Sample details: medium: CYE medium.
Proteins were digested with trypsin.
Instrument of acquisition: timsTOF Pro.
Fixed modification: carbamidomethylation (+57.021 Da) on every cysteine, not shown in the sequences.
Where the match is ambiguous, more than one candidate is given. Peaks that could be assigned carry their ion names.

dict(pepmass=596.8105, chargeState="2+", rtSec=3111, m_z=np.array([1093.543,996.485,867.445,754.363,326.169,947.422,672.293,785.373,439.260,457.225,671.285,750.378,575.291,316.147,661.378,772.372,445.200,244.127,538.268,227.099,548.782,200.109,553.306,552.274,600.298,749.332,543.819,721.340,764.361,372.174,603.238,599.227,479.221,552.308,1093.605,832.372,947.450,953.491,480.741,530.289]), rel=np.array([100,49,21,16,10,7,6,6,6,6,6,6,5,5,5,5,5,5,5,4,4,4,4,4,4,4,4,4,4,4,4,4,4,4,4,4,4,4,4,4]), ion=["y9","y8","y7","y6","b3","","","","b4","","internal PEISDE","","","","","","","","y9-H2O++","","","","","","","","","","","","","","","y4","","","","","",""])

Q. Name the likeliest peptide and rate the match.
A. VPEISDELYK
ID confidence: firm, 99%
Alternative assignments: none found